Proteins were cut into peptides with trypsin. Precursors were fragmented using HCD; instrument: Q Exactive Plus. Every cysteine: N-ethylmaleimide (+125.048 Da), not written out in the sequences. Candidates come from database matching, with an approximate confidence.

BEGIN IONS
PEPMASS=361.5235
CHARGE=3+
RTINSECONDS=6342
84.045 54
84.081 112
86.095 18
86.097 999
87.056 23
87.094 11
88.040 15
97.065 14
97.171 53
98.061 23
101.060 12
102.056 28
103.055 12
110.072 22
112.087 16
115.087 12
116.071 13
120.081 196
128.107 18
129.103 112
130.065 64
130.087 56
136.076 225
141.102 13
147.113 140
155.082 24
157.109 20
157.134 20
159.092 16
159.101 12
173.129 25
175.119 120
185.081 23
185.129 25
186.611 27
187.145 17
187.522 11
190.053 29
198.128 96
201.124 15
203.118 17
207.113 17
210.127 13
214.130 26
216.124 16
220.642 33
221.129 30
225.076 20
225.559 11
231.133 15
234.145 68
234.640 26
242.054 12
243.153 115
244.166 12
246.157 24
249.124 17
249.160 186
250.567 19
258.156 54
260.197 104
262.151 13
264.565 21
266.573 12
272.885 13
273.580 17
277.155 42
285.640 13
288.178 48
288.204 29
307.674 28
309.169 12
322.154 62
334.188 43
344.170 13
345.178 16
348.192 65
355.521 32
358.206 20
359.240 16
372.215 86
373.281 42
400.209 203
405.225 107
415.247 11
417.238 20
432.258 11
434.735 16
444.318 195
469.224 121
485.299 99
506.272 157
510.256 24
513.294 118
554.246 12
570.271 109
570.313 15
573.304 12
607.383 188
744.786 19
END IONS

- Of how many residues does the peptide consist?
  8 amino acid residues.

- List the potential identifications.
    RGWITFM[Oxidation]R: high

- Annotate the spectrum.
  immonium L/I at 86.10; b3 at 400.21; immonium F at 120.08; y4-CH4SO at 506.27; y3 at 469.22; y1 at 175.12; b4 at 513.29; y4 at 570.27; y3-CH4SO at 405.23; a4 at 485.30; a3 at 372.22; y2 at 322.15; y2-CH4SO at 258.16; p-H2O+++ at 355.52; b5++ at 307.67; b2 at 214.13; y1-H2O at 157.11; immonium R-NH3 at 112.09; immonium W at 159.09; y4++ at 285.64